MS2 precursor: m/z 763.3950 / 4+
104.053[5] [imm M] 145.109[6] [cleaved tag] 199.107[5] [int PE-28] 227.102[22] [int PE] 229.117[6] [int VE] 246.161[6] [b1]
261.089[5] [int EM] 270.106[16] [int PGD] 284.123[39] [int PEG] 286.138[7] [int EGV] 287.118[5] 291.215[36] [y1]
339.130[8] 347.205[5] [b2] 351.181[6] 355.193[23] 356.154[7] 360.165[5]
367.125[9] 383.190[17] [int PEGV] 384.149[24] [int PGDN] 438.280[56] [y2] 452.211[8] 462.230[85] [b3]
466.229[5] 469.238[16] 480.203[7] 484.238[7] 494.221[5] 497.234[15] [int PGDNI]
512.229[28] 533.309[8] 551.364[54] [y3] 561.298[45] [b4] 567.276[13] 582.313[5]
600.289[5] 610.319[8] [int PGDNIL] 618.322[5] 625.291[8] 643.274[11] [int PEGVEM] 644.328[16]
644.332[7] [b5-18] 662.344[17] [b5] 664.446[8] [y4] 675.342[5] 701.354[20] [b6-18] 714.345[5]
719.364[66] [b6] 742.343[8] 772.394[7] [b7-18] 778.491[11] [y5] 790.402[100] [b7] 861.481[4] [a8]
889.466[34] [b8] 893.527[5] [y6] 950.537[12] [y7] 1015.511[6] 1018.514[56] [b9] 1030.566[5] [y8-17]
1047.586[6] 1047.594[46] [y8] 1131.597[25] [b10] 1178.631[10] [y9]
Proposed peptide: [+144.1021]-TTDVTGAVELPEGVEMVMPGDNILFK[+144.1021]
Reliability: almost certain
Molecular formula: C129[13C]6H220N30[15N]2O43S2
Error: -2.8 ppm
Intensity explained: 80%
Bonds covered: 19 of 25
Observed mass: 3049.551 Da

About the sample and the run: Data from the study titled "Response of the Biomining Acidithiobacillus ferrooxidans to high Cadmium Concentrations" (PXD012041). Organism: Acidithiobacillus ferrooxidans ATCC 53993. The sample: strain: ATCC 53993; material: cells; itraq mix: control (114), adapted to 100 mM CdSO4 (115), 60 min shock in 75 mM CdSO4 (116). The proteins had been digested by trypsin. The instrument in this experiment was TripleTOF 5600.